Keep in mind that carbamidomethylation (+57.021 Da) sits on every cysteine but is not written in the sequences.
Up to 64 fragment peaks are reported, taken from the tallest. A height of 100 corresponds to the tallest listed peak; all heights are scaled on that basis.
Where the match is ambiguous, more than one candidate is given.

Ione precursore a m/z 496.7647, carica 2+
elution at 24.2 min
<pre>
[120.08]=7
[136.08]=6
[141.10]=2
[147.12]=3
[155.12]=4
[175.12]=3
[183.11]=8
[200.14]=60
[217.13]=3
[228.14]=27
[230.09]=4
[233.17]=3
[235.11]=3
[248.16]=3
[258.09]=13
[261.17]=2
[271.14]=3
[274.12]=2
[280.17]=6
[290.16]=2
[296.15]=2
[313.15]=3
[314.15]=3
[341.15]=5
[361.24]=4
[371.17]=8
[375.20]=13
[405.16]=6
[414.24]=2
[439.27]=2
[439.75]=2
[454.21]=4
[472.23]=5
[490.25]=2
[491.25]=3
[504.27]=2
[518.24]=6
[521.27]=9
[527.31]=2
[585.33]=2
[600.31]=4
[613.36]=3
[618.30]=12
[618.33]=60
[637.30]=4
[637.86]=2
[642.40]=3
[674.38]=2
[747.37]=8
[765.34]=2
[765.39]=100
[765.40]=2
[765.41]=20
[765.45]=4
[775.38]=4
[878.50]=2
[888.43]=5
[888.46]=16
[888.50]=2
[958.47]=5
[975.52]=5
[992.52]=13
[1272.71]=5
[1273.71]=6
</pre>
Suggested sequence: NIFPCLTK
Posterior probability: 0.99
Mods: only the fixed ones | Monoisotopic mass: 991.5161 Da | Mass error: -1.2 ppm | Matched intensity: 41% | Bonds covered: 6 of 7 | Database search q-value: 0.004 | Precursor neutral mass: 991.515 Da | Order taken from the database: T7-K8
Identified fragments:
y2: 248.16
y3: 361.24
y4: 521.27
y5: 618.33
y6: 765.40
y7++: 439.75
b2: 228.14
b3: 375.20
y5-H2O: 600.31
y6-H2O: 747.37
a2: 200.14
internal PCL: 371.17
internal FPC: 405.16
internal IFPC: 518.24
immonium F: 120.08

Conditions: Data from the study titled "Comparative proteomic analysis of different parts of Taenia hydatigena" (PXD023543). Derived from Taenia hydatigena. Proteins were proteolysed with trypsin. Spectrometer: TripleTOF 5600.